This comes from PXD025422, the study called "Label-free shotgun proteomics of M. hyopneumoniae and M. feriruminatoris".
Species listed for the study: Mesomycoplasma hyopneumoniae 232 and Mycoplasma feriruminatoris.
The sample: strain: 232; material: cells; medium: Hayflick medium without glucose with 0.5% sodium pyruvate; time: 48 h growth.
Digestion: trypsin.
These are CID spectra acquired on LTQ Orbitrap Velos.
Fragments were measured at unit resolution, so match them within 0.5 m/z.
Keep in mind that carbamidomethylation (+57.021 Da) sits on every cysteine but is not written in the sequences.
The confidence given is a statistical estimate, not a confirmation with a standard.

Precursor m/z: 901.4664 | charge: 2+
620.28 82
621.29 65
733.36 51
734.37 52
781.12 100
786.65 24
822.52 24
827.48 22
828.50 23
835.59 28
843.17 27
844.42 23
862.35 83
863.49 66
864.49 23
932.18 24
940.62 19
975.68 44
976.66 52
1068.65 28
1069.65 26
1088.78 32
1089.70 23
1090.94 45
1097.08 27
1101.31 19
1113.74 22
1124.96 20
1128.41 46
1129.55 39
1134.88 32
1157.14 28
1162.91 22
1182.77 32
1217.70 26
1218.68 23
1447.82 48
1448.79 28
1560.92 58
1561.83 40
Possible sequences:
* IQIN[Deamidated]DELIELPNFDK (strong)
Modifications: deamidation on N4 | Chemical formula: C81H128N18O28 | Matched intensity: 48% | Backbone bonds with an ion: 8 of 14 | Measured neutral mass: 1800.918 Da
Interpreted peaks: y(13)(2+) (781.12), y(7) (862.35), y(5) (620.28), y(13) (1560.92), y(6) (733.36), y(12) (1447.82), y(8) (975.68), y(13) isotope (1561.83), b(10) (1182.77), y(9) (1088.78), y(12) isotope (1448.79), y(10) (1217.70), y(10) isotope (1218.68), y(9) isotope (1089.70), b(7) (827.48), b(8) (940.62)